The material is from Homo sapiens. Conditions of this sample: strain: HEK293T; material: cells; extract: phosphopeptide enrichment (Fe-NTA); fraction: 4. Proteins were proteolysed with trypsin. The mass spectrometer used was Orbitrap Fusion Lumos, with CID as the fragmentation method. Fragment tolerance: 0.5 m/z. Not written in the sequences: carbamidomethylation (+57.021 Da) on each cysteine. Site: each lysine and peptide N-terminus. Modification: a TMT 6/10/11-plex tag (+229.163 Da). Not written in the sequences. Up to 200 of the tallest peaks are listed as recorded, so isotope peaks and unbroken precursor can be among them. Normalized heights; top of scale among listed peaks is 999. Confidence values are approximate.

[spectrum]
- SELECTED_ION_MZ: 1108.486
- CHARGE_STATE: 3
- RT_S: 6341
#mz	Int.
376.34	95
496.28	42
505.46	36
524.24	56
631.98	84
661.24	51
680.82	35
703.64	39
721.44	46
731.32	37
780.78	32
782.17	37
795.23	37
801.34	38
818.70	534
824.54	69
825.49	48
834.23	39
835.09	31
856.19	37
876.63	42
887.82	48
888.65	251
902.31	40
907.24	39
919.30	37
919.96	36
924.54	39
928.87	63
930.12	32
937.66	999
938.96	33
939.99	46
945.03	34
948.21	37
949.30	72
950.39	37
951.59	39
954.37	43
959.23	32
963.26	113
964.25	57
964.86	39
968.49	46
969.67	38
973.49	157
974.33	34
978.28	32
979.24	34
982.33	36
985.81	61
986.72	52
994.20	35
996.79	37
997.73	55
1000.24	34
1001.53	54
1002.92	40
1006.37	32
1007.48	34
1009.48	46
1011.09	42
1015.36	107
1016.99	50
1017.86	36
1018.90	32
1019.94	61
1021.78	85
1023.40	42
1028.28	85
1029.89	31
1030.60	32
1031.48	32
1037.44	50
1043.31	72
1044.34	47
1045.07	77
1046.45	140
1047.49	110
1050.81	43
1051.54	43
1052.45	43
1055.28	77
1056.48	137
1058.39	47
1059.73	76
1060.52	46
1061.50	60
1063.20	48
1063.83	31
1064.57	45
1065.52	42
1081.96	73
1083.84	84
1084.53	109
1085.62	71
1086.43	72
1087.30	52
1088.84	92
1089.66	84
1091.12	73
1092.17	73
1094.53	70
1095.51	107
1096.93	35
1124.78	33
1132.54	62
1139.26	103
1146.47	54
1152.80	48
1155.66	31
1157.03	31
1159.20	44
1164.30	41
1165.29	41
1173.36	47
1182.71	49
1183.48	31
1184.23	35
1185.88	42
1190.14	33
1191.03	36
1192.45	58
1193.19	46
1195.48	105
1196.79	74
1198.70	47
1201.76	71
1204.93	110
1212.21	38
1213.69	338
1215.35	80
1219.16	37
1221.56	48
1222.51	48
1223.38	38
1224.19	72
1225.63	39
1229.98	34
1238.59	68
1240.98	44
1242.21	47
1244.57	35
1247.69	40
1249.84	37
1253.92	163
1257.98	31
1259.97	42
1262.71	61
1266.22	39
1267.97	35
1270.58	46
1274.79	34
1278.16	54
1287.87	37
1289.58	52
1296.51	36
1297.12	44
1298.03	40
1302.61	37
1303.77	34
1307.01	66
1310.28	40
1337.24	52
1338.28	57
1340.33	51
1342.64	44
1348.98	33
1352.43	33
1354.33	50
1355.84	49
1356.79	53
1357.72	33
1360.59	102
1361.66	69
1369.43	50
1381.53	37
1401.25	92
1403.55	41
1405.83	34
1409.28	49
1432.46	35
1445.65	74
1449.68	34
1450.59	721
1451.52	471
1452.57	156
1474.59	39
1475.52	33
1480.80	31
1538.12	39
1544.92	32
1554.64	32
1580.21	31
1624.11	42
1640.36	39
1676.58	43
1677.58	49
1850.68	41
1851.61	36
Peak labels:
y1 376.34
y4 721.44
y5 818.70
y7 1046.45
y8 1213.69
y9 1360.59
y14 2+ 937.66
b6 1006.37
b8 1222.51
b10 1450.59
b14 1850.68
b19 2+ 1253.92
y8-H2O 1195.48
y9-H3PO4 1262.71
y9-H3PO4 2+ 631.98
b15-H2O 2+ 973.49
b18-H3PO4 2+ 1139.26
b19-H3PO4 2+ 1204.93
b22-H2O 2+ 1401.25
y14-H3PO4 2+ or y13 2+ 888.65
y7 13C 1047.49
b8 13C 1223.38
y9 13C 1361.66
b10 13C 1451.52
b14 13C 1851.61
Hits:
1. WDNDDMTDDIPESSLFS[Phospho]PMPSEEK, 0.95
Modified residues: phosphorylation on S17; Molecular formula: C134[13C]8H214N29[15N]2O54PS2; Calculated monoisotopic mass: 3322.4341 Da; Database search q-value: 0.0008; Measured neutral mass: 3322.436 Da